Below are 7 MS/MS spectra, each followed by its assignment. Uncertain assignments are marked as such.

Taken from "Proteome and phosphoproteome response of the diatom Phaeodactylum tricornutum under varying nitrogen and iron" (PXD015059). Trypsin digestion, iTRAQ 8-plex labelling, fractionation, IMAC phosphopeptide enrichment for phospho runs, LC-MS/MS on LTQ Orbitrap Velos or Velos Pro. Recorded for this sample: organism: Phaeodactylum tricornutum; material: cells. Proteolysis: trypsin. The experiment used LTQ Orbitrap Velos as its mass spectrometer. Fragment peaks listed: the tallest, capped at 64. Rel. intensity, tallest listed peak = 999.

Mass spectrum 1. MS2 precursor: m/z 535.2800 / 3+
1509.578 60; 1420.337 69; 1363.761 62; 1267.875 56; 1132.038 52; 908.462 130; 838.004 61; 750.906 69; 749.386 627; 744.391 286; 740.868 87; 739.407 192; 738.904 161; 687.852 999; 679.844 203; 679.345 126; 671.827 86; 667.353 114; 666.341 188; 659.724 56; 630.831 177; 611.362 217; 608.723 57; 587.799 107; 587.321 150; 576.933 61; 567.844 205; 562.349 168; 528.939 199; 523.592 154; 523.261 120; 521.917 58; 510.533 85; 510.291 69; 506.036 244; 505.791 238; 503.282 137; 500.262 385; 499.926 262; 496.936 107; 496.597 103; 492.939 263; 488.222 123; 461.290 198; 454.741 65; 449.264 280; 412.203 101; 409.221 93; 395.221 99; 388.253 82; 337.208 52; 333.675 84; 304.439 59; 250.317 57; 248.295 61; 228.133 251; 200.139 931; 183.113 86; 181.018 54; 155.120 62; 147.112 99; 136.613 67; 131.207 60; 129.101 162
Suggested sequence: NLNSHKEIYDQIK as its M+2 isotope
P(correct): 0.99
Fragment matches:
1509.578 60 (unassigned); 1420.337 69 (unassigned); 1363.761 62 (unassigned); 1267.875 56 (unassigned); 1132.038 52 (unassigned); 908.462 130 (y7); 838.004 61 (unassigned); 750.906 69 (unassigned); 749.386 627 (unassigned); 744.391 286 (y12^2+); 740.868 87 (unassigned); 739.407 192 (unassigned); 738.904 161 (unassigned); 687.852 999 (y11^2+); 679.844 203 (y11-17^2+ isotope); 679.345 126 (y11-17^2+); 671.827 86 (b11^2+); 667.353 114 (unassigned); 666.341 188 (y5); 659.724 56 (unassigned); 630.831 177 (y10^2+); 611.362 217 (unassigned); 608.723 57 (unassigned); 587.799 107 (unassigned); 587.321 150 (y9^2+); 576.933 61 (unassigned); 567.844 205 (unassigned); 562.349 168 (unassigned); 528.939 199 (precursor-17^3+); 523.592 154 (unassigned); 523.261 120 (unassigned); 521.917 58 (unassigned); 510.533 85 (unassigned); 510.291 69 (unassigned); 506.036 244 (unassigned); 505.791 238 (unassigned); 503.282 137 (y4); 500.262 385 (unassigned); 499.926 262 (unassigned); 496.936 107 (y12^3+ isotope); 496.597 103 (y12^3+); 492.939 263 (unassigned); 488.222 123 (unassigned); 461.290 198 (unassigned); 454.741 65 (y7^2+); 449.264 280 (unassigned); 412.203 101 (b7^2+); 409.221 93 (unassigned); 395.221 99 (unassigned); 388.253 82 (y3); 337.208 52 (unassigned); 333.675 84 (y5^2+); 304.439 59 (unassigned); 250.317 57 (unassigned); 248.295 61 (unassigned); 228.133 251 (b2); 200.139 931 (a2); 183.113 86 (unassigned); 181.018 54 (unassigned); 155.120 62 (unassigned); 147.112 99 (y1); 136.613 67 (unassigned); 131.207 60 (unassigned); 129.101 162 (y1-18)

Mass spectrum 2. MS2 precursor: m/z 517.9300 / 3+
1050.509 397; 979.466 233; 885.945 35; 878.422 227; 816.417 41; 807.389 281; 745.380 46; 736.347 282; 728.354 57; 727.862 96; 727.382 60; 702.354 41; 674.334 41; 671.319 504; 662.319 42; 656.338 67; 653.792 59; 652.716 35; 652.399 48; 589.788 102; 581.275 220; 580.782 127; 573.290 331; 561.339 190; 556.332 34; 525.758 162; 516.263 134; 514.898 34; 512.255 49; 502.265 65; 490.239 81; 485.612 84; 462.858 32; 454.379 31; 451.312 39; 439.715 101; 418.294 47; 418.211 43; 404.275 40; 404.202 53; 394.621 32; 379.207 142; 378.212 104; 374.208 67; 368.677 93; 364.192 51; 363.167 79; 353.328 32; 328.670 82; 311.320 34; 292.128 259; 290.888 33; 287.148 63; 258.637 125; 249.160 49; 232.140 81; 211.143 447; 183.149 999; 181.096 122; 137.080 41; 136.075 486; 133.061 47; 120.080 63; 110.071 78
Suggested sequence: PIYQATAAYGHFGR
P(correct): 0.99
Fragment matches:
1050.509 397 (y10); 979.466 233 (y9); 885.945 35 (unassigned); 878.422 227 (y8); 816.417 41 (b8); 807.389 281 (y7); 745.380 46 (b7); 736.347 282 (y6); 728.354 57 (b7-17); 727.862 96 (y13^2+); 727.382 60 (b7-18); 702.354 41 (unassigned); 674.334 41 (unassigned); 671.319 504 (y12^2+); 662.319 42 (y12-18^2+); 656.338 67 (b6-18); 653.792 59 (unassigned); 652.716 35 (unassigned); 652.399 48 (unassigned); 589.788 102 (y11^2+); 581.275 220 (y11-17^2+); 580.782 127 (y11-18^2+); 573.290 331 (y5); 561.339 190 (unassigned); 556.332 34 (unassigned); 525.758 162 (y10^2+); 516.263 134 (y4); 514.898 34 (unassigned); 512.255 49 (precursor-17^3+); 502.265 65 (b4); 490.239 81 (y9^2+); 485.612 84 (unassigned); 462.858 32 (unassigned); 454.379 31 (unassigned); 451.312 39 (unassigned); 439.715 101 (y8^2+); 418.294 47 (unassigned); 418.211 43 (unassigned); 404.275 40 (unassigned); 404.202 53 (y7^2+); 394.621 32 (unassigned); 379.207 142 (y3); 378.212 104 (unassigned); 374.208 67 (b3); 368.677 93 (y6^2+); 364.192 51 (unassigned); 363.167 79 (internal YQA); 353.328 32 (unassigned); 328.670 82 (unassigned); 311.320 34 (unassigned); 292.128 259 (internal YQ); 290.888 33 (unassigned); 287.148 63 (y5^2+); 258.637 125 (y4^2+); 249.160 49 (unassigned); 232.140 81 (y2); 211.143 447 (b2); 183.149 999 (a2); 181.096 122 (unassigned); 137.080 41 (Y immonium isotope); 136.075 486 (Y immonium); 133.061 47 (unassigned); 120.080 63 (F immonium); 110.071 78 (H immonium)

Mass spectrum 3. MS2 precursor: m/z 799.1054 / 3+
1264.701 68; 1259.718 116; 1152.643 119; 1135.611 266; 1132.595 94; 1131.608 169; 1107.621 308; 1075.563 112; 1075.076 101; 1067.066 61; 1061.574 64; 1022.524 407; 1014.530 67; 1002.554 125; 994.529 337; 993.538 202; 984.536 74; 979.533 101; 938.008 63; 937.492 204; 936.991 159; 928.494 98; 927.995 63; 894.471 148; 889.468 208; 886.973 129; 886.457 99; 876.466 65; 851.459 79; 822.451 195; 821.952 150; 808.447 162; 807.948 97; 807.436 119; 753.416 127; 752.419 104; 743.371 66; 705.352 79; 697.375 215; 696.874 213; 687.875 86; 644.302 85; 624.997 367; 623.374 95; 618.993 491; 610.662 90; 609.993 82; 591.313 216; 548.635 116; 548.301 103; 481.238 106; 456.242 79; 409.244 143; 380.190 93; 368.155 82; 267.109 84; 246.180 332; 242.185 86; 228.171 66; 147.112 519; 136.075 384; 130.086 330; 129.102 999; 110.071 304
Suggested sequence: IFRTTSTSQLKEIHETLYVK as its M+1 isotope
P(correct): 0.99
Fragment matches:
1264.701 68 (unassigned); 1259.718 116 (y10); 1152.643 119 (unassigned); 1135.611 266 (b10); 1132.595 94 (y19-17^2+); 1131.608 169 (y9); 1107.621 308 (a10); 1075.563 112 (unassigned); 1075.076 101 (b18^2+); 1067.066 61 (unassigned); 1061.574 64 (unassigned); 1022.524 407 (b9); 1014.530 67 (unassigned); 1002.554 125 (y8); 994.529 337 (a9); 993.538 202 (b17^2+); 984.536 74 (y8-18); 979.533 101 (unassigned); 938.008 63 (unassigned); 937.492 204 (b16^2+ isotope); 936.991 159 (b16^2+); 928.494 98 (b16-17^2+); 927.995 63 (b16-18^2+); 894.471 148 (b8); 889.468 208 (y7); 886.973 129 (unassigned); 886.457 99 (b15^2+); 876.466 65 (b8-18); 851.459 79 (unassigned); 822.451 195 (b14^2+ isotope); 821.952 150 (b14^2+); 808.447 162 (unassigned); 807.948 97 (unassigned); 807.436 119 (b7); 753.416 127 (b13^2+); 752.419 104 (y6); 743.371 66 (unassigned); 705.352 79 (unassigned); 697.375 215 (b12^2+ isotope); 696.874 213 (b12^2+); 687.875 86 (b12-18^2+); 644.302 85 (unassigned); 624.997 367 (unassigned); 623.374 95 (y5); 618.993 491 (unassigned); 610.662 90 (unassigned); 609.993 82 (unassigned); 591.313 216 (unassigned); 548.635 116 (unassigned); 548.301 103 (unassigned); 481.238 106 (internal IHET); 456.242 79 (unassigned); 409.244 143 (y3); 380.190 93 (internal EIH); 368.155 82 (internal HET); 267.109 84 (internal HE); 246.180 332 (y2); 242.185 86 (internal LK); 228.171 66 (y2-18); 147.112 519 (y1); 136.075 384 (Y immonium); 130.086 330 (y1-17); 129.102 999 (y1-18); 110.071 304 (H immonium)

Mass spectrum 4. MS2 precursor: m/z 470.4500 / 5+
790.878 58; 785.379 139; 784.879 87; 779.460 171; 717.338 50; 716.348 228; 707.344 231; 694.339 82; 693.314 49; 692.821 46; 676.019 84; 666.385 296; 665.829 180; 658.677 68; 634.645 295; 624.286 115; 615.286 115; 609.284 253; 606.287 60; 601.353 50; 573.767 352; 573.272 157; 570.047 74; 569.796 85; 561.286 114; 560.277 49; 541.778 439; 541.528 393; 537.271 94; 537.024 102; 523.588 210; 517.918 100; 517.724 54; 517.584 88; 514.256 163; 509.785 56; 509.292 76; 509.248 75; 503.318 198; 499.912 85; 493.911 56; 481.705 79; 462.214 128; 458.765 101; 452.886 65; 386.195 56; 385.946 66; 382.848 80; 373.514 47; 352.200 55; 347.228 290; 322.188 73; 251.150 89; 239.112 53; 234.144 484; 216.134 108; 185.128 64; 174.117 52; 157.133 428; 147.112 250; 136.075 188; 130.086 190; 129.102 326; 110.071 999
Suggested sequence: ALHSAHRDEEALTHLYGVLSK as its M+1 isotope
P(correct): 0.99
Fragment matches:
790.878 58 (unassigned); 785.379 139 (b14^2+ isotope); 784.879 87 (b14^2+); 779.460 171 (y7); 717.338 50 (unassigned); 716.348 228 (b13^2+); 707.344 231 (b13-18^2+); 694.339 82 (unassigned); 693.314 49 (unassigned); 692.821 46 (unassigned); 676.019 84 (y18^3+); 666.385 296 (y6); 665.829 180 (b12^2+); 658.677 68 (unassigned); 634.645 295 (b17^3+); 624.286 115 (unassigned); 615.286 115 (unassigned); 609.284 253 (b11^2+); 606.287 60 (unassigned); 601.353 50 (y11^2+); 573.767 352 (b10^2+); 573.272 157 (unassigned); 570.047 74 (unassigned); 569.796 85 (unassigned); 561.286 114 (b15^3+); 560.277 49 (unassigned); 541.778 439 (unassigned); 541.528 393 (unassigned); 537.271 94 (unassigned); 537.024 102 (unassigned); 523.588 210 (b14^3+); 517.918 100 (unassigned); 517.724 54 (unassigned); 517.584 88 (unassigned); 514.256 163 (unassigned); 509.785 56 (unassigned); 509.292 76 (y9^2+); 509.248 75 (b9^2+); 503.318 198 (y5); 499.912 85 (unassigned); 493.911 56 (unassigned); 481.705 79 (unassigned); 462.214 128 (unassigned); 458.765 101 (y8^2+); 452.886 65 (unassigned); 386.195 56 (unassigned); 385.946 66 (unassigned); 382.848 80 (b10^3+); 373.514 47 (unassigned); 352.200 55 (internal LTH); 347.228 290 (y3); 322.188 73 (b3); 251.150 89 (internal LH); 239.112 53 (internal TH); 234.144 484 (y2); 216.134 108 (y2-18); 185.128 64 (b2); 174.117 52 (y3^2+); 157.133 428 (a2); 147.112 250 (y1); 136.075 188 (Y immonium); 130.086 190 (y1-17); 129.102 326 (y1-18); 110.071 999 (H immonium)

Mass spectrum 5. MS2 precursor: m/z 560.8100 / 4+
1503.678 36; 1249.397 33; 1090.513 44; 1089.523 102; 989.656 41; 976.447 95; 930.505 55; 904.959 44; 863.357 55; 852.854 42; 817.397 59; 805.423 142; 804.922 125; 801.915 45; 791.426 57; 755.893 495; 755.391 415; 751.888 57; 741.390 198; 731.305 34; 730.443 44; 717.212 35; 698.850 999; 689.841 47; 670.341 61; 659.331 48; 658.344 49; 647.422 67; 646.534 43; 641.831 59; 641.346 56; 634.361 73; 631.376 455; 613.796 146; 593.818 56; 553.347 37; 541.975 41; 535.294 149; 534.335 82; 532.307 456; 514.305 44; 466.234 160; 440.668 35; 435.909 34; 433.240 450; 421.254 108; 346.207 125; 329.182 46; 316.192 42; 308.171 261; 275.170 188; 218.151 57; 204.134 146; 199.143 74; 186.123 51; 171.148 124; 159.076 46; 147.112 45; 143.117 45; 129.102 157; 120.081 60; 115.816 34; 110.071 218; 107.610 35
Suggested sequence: VAHILLTHGHSDDLVVVSAAGK as its M+1 isotope
P(correct): 0.99
Fragment matches:
1503.678 36 (unassigned); 1249.397 33 (unassigned); 1090.513 44 (unassigned); 1089.523 102 (unassigned); 989.656 41 (unassigned); 976.447 95 (unassigned); 930.505 55 (unassigned); 904.959 44 (unassigned); 863.357 55 (unassigned); 852.854 42 (unassigned); 817.397 59 (unassigned); 805.423 142 (b15^2+ isotope); 804.922 125 (b15^2+); 801.915 45 (unassigned); 791.426 57 (unassigned); 755.893 495 (b14^2+ isotope); 755.391 415 (b14^2+); 751.888 57 (unassigned); 741.390 198 (unassigned); 731.305 34 (unassigned); 730.443 44 (y8); 717.212 35 (unassigned); 698.850 999 (b13^2+); 689.841 47 (b13-18^2+); 670.341 61 (unassigned); 659.331 48 (unassigned); 658.344 49 (unassigned); 647.422 67 (b6); 646.534 43 (unassigned); 641.831 59 (unassigned); 641.346 56 (unassigned); 634.361 73 (unassigned); 631.376 455 (y7); 613.796 146 (unassigned); 593.818 56 (unassigned); 553.347 37 (unassigned); 541.975 41 (unassigned); 535.294 149 (unassigned); 534.335 82 (b5); 532.307 456 (y6); 514.305 44 (unassigned); 466.234 160 (b13^3+); 440.668 35 (unassigned); 435.909 34 (unassigned); 433.240 450 (y5); 421.254 108 (b4); 346.207 125 (y4); 329.182 46 (y4-17); 316.192 42 (y7^2+); 308.171 261 (b3); 275.170 188 (y3); 218.151 57 (unassigned); 204.134 146 (y2); 199.143 74 (internal VV); 186.123 51 (y2-18); 171.148 124 (internal VV-28); 159.076 46 (internal SA); 147.112 45 (y1); 143.117 45 (a2); 129.102 157 (y1-18); 120.081 60 (unassigned); 115.816 34 (unassigned); 110.071 218 (H immonium); 107.610 35 (unassigned)

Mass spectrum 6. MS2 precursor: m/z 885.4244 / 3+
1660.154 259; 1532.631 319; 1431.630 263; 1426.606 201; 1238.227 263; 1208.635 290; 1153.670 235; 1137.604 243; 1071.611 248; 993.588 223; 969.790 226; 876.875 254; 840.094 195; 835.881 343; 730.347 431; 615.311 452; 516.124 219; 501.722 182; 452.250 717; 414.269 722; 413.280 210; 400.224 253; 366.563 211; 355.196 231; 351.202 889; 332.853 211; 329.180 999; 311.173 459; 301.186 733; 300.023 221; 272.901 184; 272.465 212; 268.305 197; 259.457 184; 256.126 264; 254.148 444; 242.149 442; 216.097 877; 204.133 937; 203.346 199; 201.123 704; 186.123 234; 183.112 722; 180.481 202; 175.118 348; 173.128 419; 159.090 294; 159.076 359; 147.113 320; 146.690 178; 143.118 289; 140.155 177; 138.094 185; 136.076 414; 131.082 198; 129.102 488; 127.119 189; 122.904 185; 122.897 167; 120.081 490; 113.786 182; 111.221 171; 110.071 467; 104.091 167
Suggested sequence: LSAGLAGSLDVHTGMNWNVDYTFGK as its M+1 isotope
P(correct): 0.80
Fragment matches:
1660.154 259 (unassigned); 1532.631 319 (unassigned); 1431.630 263 (y12); 1426.606 201 (unassigned); 1238.227 263 (unassigned); 1208.635 290 (unassigned); 1153.670 235 (unassigned); 1137.604 243 (unassigned); 1071.611 248 (unassigned); 993.588 223 (unassigned); 969.790 226 (unassigned); 876.875 254 (unassigned); 840.094 195 (unassigned); 835.881 343 (unassigned); 730.347 431 (y6); 615.311 452 (y5); 516.124 219 (unassigned); 501.722 182 (unassigned); 452.250 717 (y4); 414.269 722 (unassigned); 413.280 210 (unassigned); 400.224 253 (unassigned); 366.563 211 (unassigned); 355.196 231 (unassigned); 351.202 889 (y3); 332.853 211 (unassigned); 329.180 999 (b4); 311.173 459 (b4-18); 301.186 733 (a4); 300.023 221 (unassigned); 272.901 184 (unassigned); 272.465 212 (unassigned); 268.305 197 (unassigned); 259.457 184 (unassigned); 256.126 264 (unassigned); 254.148 444 (b3-18); 242.149 442 (internal AGL); 216.097 877 (internal SAG); 204.133 937 (y2); 203.346 199 (unassigned); 201.123 704 (b2); 186.123 234 (y2-18); 183.112 722 (b2-18); 180.481 202 (unassigned); 175.118 348 (unassigned); 173.128 419 (a2); 159.090 294 (W immonium); 159.076 359 (internal SA); 147.113 320 (y1); 146.690 178 (unassigned); 143.118 289 (unassigned); 140.155 177 (unassigned); 138.094 185 (unassigned); 136.076 414 (Y immonium); 131.082 198 (internal SA-28); 129.102 488 (y1-18); 127.119 189 (unassigned); 122.904 185 (unassigned); 122.897 167 (unassigned); 120.081 490 (F immonium); 113.786 182 (unassigned); 111.221 171 (unassigned); 110.071 467 (H immonium); 104.091 167 (unassigned)

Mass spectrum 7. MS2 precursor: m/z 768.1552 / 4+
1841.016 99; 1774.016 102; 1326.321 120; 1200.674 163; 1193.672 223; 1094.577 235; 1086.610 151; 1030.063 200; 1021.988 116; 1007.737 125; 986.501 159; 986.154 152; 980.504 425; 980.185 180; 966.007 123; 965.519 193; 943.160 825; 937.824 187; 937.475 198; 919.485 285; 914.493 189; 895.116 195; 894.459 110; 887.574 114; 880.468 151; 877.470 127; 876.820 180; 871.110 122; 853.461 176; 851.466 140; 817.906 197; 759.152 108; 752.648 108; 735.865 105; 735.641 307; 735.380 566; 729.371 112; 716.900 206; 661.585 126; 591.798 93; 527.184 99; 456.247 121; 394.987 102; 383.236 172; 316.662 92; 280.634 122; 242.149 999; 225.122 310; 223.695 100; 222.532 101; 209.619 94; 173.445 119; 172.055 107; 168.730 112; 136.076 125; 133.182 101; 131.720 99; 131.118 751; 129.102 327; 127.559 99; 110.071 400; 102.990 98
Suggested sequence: LQAENNDLLKEVHDQKVQLDNLQHVK as its M+1 isotope
P(correct): 0.35
Not ruled out: LQAENNDLLKEVHDQ[Deamidated]KVQLDNLQHVK [0.25]; LQAENN[Deamidated]DLLKEVHDQKVQLDNLQHVK [0.05]; LQAEN[Deamidated]NDLLKEVHDQKVQLDNLQHVK [0.05]
Fragment matches for the first candidate:
1841.016 99 (unassigned); 1774.016 102 (unassigned); 1326.321 120 (unassigned); 1200.674 163 (unassigned); 1193.672 223 (y10); 1094.577 235 (y9); 1086.610 151 (unassigned); 1030.063 200 (unassigned); 1021.988 116 (unassigned); 1007.737 125 (unassigned); 986.501 159 (unassigned); 986.154 152 (unassigned); 980.504 425 (unassigned); 980.185 180 (unassigned); 966.007 123 (unassigned); 965.519 193 (y16^2+); 943.160 825 (y24^3+); 937.824 187 (unassigned); 937.475 198 (unassigned); 919.485 285 (y23^3+); 914.493 189 (unassigned); 895.116 195 (unassigned); 894.459 110 (unassigned); 887.574 114 (unassigned); 880.468 151 (unassigned); 877.470 127 (unassigned); 876.820 180 (unassigned); 871.110 122 (unassigned); 853.461 176 (y7); 851.466 140 (y14^2+); 817.906 197 (unassigned); 759.152 108 (unassigned); 752.648 108 (unassigned); 735.865 105 (unassigned); 735.641 307 (unassigned); 735.380 566 (unassigned); 729.371 112 (unassigned); 716.900 206 (y12-17^2+); 661.585 126 (unassigned); 591.798 93 (unassigned); 527.184 99 (unassigned); 456.247 121 (internal NDLL); 394.987 102 (unassigned); 383.236 172 (y3); 316.662 92 (unassigned); 280.634 122 (unassigned); 242.149 999 (b2); 225.122 310 (b2-17); 223.695 100 (unassigned); 222.532 101 (unassigned); 209.619 94 (unassigned); 173.445 119 (unassigned); 172.055 107 (unassigned); 168.730 112 (unassigned); 136.076 125 (unassigned); 133.182 101 (unassigned); 131.720 99 (unassigned); 131.118 751 (unassigned); 129.102 327 (y1-18); 127.559 99 (unassigned); 110.071 400 (H immonium); 102.990 98 (unassigned)